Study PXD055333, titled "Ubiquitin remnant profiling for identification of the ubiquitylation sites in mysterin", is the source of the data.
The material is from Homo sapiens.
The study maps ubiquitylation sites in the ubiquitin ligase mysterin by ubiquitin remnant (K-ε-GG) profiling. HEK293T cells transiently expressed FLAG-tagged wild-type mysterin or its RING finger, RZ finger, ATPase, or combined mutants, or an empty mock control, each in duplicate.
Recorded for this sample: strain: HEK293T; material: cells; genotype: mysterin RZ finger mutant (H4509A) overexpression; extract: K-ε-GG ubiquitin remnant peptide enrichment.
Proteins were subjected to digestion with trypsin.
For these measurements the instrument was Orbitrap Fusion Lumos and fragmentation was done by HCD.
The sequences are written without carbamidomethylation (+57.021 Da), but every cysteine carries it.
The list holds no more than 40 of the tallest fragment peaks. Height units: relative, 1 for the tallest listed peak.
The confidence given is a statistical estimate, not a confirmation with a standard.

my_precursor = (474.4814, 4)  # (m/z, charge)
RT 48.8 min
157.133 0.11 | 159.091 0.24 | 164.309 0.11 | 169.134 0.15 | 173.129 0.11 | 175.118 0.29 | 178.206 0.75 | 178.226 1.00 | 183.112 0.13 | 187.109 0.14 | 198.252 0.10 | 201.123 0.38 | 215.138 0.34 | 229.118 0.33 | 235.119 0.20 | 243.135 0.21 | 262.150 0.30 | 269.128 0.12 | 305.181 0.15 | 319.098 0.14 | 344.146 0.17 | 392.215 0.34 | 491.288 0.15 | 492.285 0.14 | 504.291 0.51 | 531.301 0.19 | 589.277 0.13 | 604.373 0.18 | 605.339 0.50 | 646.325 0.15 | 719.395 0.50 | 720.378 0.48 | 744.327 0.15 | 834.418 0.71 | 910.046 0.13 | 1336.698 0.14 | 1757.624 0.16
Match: IESPHPVDWNDTK[GG]SR [99%]
PTMs: a diglycine remnant of ubiquitin on K13; Molecular formula: C81H123N25O28; Theoretical neutral mass: 1893.8969 Da; Precursor mass error: -0.2 ppm; Explained intensity: 36%; Backbone bonds with an ion: 7 of 14; Protein's organism: Homo sapiens; Measured neutral mass: 1893.896 Da
Fragment assignments:
159.091  immonium W
175.118  y1
215.138  a2
243.135  b2
262.150  y2
504.291  y3
605.339  y4
720.378  y5
834.418  y6